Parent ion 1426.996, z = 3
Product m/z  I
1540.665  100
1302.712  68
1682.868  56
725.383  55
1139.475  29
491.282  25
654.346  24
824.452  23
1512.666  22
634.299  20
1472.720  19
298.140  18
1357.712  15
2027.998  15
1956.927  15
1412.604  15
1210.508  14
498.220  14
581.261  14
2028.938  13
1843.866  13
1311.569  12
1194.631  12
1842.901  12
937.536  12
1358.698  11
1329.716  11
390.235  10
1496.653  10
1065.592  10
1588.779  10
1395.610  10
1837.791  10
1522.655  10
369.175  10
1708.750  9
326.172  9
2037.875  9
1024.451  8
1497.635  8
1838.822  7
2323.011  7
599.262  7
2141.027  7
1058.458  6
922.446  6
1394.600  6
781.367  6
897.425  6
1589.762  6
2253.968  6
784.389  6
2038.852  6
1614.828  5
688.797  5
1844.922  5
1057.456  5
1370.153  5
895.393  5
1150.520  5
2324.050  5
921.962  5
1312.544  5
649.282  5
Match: RYAQDFNEDATTQPAEAETLANC(+57.02)PIDYEQLVAYTGSVK
Estimated confidence: 99%
Alternative assignments: none
PTMs: carbamidomethylation on C23
Calculated monoisotopic mass: 4277.9699 Da
Share of listed intensity explained: 73%
Cleavages seen: 27 of 37
Taxon: Arabidopsis thaliana
Order not shown by the fragments: R1-D5, P14-A15, A17-E18, P24-I25, G35-K38
Fragment matches:
m/z 390.235: y4
m/z 491.282: y5
m/z 654.346: y6
m/z 725.383: y7
m/z 824.452: y8
m/z 937.536: y9
m/z 1065.592: y10
m/z 1194.631: y11
m/z 1357.712: y12
m/z 1472.720: y13
m/z 1682.868: y15
m/z 1842.901: y16
m/z 921.962: y16++
m/z 1956.927: y17
m/z 2027.998: y18
m/z 2141.027: y19
m/z 1370.153: y25++
m/z 634.299: b5
m/z 781.367: b6
m/z 895.393: b7
m/z 1024.451: b8
m/z 1139.475: b9
m/z 1210.508: b10
m/z 1311.569: b11
m/z 1412.604: b12
m/z 1540.665: b13
m/z 1708.750: b15
m/z 1837.791: b16
m/z 2037.875: b18
m/z 2323.011: b21
m/z 784.389: y14-H2O++
m/z 1394.600: b12-H2O
m/z 1522.655: b13-H2O
m/z 1395.610: b25-NH3++
m/z 1512.666: a13
m/z 298.140: int PAE
m/z 326.172: int PID
m/z 369.175: int PAEA
m/z 498.220: int PAEAE

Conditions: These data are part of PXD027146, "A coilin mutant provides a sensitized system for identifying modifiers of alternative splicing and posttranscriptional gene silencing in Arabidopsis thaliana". The origin of the sample is Arabidopsis thaliana. Experimental condition: strain: Col-0; material: seedlings; time: 2 weeks old. Proteolytic enzyme: trypsin. The instrument was Q Exactive, and the fragmentation method was HCD.